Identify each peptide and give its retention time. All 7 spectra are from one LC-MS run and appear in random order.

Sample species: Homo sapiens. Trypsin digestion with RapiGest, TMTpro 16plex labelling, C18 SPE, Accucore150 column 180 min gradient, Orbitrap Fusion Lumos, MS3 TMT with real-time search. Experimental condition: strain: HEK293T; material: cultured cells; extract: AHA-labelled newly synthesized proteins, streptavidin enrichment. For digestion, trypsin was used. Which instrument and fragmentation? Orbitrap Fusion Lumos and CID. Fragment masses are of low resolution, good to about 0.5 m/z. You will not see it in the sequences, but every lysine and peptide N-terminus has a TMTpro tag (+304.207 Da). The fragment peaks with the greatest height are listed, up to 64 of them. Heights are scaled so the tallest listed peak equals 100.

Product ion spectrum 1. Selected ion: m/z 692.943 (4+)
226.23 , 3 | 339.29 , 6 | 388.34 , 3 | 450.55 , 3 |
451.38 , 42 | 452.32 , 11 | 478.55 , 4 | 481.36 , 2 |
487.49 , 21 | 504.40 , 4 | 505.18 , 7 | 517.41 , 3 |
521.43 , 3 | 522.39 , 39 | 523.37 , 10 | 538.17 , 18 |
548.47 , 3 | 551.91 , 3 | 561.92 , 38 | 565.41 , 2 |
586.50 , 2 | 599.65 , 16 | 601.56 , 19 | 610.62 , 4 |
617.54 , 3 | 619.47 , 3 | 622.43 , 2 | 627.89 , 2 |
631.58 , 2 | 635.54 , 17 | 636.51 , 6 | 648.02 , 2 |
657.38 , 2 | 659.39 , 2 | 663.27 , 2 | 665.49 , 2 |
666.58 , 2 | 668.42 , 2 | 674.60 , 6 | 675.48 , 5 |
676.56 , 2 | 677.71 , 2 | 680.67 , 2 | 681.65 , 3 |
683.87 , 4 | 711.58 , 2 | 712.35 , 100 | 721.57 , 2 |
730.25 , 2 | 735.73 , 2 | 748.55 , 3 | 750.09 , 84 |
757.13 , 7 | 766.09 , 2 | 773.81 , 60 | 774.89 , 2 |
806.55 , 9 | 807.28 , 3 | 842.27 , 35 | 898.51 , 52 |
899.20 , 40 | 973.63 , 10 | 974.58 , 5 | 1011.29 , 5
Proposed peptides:
1) TKITELFAVALPQLLAK (99%)
Ion assignments: 451.38 -> y1, 452.32 -> y1 iso1, 487.49 -> y6++, 504.40 -> y2-H2O, 522.39 -> y2, 523.37 -> y2 iso1, 617.54 -> y3-H2O, 635.54 -> y3, 636.51 -> y3 iso1, 748.55 -> y4, 757.13 -> b8++, 806.55 -> b9++, 842.27 -> b10++, 898.51 -> b11++, 973.63 -> y6, 974.58 -> y6 iso1, 1011.29 -> b13++
Retention time: 156.2 min

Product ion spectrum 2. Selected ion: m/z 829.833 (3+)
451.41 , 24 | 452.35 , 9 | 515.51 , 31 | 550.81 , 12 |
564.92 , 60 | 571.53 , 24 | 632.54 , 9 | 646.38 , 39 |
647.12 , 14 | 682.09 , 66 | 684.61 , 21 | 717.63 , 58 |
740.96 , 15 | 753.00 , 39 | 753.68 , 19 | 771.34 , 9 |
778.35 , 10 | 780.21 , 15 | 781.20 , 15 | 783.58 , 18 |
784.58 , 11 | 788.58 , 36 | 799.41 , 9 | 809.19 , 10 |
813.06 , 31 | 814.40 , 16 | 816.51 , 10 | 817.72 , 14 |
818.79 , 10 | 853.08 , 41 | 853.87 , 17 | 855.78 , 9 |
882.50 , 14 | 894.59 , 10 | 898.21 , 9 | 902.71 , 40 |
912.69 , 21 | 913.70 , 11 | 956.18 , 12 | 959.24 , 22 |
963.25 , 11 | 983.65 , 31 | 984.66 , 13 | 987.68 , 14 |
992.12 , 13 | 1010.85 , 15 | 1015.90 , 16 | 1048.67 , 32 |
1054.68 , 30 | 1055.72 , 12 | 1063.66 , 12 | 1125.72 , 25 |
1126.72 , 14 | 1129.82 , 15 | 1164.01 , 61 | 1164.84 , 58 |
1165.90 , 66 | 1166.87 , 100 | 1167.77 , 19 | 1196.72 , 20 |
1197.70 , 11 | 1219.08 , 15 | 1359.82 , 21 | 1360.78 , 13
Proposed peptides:
1) YKEVYAAAAEVLGLILR (99%)
Ion assignments: 515.51 -> b3++, 564.92 -> b4++, 571.53 -> y5, 646.38 -> b5++, 682.09 -> b6++, 684.61 -> y6, 717.63 -> b7++, 753.00 -> b8++, 783.58 -> y7, 784.58 -> y7 iso1, 788.58 -> b9++, 853.08 -> b10++, 902.71 -> b11++, 912.69 -> y8, 913.70 -> y8 iso1, 959.24 -> b12++, 983.65 -> y9, 984.66 -> y9 iso1, 987.68 -> b13++, 1010.85 -> y16++, 1054.68 -> y10, 1055.72 -> y10 iso1, 1125.72 -> y11, 1126.72 -> y11 iso1, 1196.72 -> y12, 1197.70 -> y12 iso1, 1359.82 -> y13, 1360.78 -> y13 iso1
Retention time: 171.0 min

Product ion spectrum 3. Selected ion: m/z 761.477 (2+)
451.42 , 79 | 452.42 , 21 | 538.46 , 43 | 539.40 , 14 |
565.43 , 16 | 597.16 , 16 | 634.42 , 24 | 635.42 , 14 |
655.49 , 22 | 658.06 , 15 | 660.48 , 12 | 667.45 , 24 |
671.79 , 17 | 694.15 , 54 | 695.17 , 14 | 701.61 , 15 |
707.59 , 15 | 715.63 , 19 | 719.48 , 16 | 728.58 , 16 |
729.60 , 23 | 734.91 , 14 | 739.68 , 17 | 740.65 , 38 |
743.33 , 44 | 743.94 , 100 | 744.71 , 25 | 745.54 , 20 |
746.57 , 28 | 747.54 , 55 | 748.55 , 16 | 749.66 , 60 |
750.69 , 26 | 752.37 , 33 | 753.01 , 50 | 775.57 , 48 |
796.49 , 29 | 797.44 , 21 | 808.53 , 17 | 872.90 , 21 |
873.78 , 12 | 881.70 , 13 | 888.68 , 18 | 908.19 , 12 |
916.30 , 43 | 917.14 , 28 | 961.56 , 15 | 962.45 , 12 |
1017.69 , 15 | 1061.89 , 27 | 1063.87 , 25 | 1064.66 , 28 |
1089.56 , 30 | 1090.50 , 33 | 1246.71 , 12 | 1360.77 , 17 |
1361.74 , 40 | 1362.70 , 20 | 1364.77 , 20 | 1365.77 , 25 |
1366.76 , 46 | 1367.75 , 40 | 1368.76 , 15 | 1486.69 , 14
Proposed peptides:
1) TVELPLNK (98%)
Ion assignments: 451.42 -> y1, 452.42 -> y1 iso1, 565.43 -> y2, 634.42 -> b3, 660.48 -> y3-H2O, 729.60 -> b4-H2O, 747.54 -> b4, 748.55 -> b4 iso1, 752.37 -> precursor-H2O++, 775.57 -> y4, 888.68 -> y5, 1017.69 -> y6
Retention time: 31.8 min

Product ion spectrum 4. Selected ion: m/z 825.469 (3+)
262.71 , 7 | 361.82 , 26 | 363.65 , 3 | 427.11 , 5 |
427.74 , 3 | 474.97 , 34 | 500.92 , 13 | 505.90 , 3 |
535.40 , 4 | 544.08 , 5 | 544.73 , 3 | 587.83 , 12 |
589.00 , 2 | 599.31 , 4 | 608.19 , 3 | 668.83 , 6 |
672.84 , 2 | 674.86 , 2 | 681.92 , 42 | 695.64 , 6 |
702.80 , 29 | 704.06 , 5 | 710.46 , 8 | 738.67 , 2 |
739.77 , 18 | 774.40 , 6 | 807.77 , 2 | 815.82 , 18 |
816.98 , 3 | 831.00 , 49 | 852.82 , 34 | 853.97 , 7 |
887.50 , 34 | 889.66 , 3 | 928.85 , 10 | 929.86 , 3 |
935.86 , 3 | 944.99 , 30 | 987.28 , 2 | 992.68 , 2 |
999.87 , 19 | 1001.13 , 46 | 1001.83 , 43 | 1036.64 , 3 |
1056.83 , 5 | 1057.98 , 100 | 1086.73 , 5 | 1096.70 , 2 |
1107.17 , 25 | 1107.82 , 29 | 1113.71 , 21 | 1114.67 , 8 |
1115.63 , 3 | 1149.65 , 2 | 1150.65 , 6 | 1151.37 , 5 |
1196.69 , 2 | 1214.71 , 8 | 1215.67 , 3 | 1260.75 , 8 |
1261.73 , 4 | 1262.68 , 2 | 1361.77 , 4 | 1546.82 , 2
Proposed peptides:
1) SLYAIFSQFGQILDILVSR (99%)
Ion assignments: 587.83 -> y5, 589.00 -> y5 iso1, 668.83 -> b3, 702.80 -> y6, 738.67 -> y13++, 739.77 -> b4, 774.40 -> b11++, 815.82 -> y7, 816.98 -> y7 iso1, 852.82 -> b5, 853.97 -> b5 iso1, 928.85 -> y8, 929.86 -> y8 iso1, 935.86 -> b14-H2O++, 944.99 -> b14++, 999.87 -> b6, 1001.13 -> b15++, 1056.83 -> y9, 1057.98 -> b16++, 1086.73 -> b7, 1107.17 -> b17++, 1113.71 -> y10, 1114.67 -> y10 iso1, 1214.71 -> b8, 1215.67 -> b8 iso1
Retention time: 173.5 min

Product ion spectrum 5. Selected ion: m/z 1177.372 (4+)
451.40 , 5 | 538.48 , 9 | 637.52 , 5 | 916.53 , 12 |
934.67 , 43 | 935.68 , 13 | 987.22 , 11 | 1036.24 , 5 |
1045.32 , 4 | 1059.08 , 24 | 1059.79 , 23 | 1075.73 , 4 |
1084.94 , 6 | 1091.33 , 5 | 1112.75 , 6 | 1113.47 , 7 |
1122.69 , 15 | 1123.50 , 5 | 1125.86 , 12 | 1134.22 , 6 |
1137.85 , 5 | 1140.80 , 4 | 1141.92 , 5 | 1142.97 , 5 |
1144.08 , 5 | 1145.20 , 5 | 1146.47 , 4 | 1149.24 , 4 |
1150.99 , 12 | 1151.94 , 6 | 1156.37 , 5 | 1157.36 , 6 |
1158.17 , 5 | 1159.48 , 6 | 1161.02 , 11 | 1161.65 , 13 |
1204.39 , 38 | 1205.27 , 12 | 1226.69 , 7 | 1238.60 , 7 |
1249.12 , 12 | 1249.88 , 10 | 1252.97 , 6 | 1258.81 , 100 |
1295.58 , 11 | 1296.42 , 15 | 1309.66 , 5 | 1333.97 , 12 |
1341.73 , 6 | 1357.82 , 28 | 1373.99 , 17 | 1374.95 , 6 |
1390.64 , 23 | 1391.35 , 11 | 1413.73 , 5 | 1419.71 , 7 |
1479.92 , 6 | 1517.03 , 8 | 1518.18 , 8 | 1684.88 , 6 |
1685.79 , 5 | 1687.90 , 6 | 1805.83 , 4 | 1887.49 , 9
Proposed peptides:
1) EEGIENFDVYAIKPGHPLQPDFFLDEYPEAVSK (90%)
Ion assignments: 451.40 -> y1, 538.48 -> y2, 637.52 -> y3, 916.53 -> y6-H2O or b19+++, 934.67 -> y6, 935.68 -> y6 iso1, 987.22 -> b21+++, 1045.32 -> y15++, 1059.08 -> b13++, 1122.69 -> b24+++, 1161.02 -> b25+++, 1204.39 -> b16++ or b26+++, 1226.69 -> y8, 1238.60 -> b8, 1295.58 -> y20++, 1333.97 -> b29+++, 1341.73 -> y9, 1373.99 -> b19++, 1390.64 -> b31+++, 1479.92 -> b21++, 1684.88 -> b12, 1685.79 -> b12 iso1
Retention time: 133.7 min

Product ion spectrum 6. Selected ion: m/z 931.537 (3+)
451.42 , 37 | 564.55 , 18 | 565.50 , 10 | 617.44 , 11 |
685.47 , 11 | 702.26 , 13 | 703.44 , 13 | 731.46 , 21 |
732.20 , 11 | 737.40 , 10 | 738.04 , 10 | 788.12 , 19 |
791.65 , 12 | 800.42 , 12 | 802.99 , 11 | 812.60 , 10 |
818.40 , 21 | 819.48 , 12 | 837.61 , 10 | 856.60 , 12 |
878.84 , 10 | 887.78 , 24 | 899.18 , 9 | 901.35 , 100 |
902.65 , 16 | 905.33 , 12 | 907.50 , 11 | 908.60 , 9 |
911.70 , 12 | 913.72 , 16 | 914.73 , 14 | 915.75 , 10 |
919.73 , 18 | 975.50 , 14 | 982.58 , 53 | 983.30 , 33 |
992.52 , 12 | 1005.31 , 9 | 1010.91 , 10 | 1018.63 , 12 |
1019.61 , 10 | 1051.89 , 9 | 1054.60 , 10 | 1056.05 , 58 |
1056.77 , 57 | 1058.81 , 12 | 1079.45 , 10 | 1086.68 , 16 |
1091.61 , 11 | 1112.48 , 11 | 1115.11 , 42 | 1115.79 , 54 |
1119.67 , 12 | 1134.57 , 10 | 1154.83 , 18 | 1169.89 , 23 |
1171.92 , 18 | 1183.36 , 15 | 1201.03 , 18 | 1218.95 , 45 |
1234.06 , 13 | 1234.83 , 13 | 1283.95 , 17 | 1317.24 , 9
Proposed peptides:
1) GNIAEDTEVDILVTVQNLLK (99%)
Ion assignments: 451.42 -> y1, 564.55 -> y2, 731.46 -> b11++, 788.12 -> b12++, 791.65 -> y4, 837.61 -> b13++, 902.65 -> y5-NH3, 919.73 -> y5, 1018.63 -> y6, 1019.61 -> y6 iso1, 1115.11 -> b18++, 1119.67 -> y7, 1134.57 -> b8, 1171.92 -> b19++, 1218.95 -> y8
Retention time: 169.1 min

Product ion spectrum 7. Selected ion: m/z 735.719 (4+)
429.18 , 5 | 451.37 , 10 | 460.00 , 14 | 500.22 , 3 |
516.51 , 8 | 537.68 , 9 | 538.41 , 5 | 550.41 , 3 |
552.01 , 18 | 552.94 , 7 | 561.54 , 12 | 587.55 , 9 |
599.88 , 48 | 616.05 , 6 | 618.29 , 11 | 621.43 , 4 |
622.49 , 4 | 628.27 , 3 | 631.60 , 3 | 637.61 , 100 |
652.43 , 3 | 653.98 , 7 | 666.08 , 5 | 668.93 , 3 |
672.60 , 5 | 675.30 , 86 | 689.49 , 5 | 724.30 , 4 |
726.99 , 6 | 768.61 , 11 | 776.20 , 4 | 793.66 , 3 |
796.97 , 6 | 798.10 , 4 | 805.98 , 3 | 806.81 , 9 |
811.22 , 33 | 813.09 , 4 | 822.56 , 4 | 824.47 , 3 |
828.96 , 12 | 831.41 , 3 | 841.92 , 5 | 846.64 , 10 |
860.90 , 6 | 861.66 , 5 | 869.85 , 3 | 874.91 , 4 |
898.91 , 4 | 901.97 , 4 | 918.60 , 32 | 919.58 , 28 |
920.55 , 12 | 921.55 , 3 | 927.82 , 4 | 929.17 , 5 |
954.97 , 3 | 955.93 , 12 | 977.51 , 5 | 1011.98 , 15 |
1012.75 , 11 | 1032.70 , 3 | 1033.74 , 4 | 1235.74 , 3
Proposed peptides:
1) KKDVILADLLPSLAVYLR (95%)
Ion assignments: 451.37 -> y3, 460.00 -> y8++, 516.51 -> y9++, 550.41 -> y4, 666.08 -> y12++, 828.96 -> y15++, 918.60 -> y8, 1011.98 -> b10++
Retention time: 146.3 min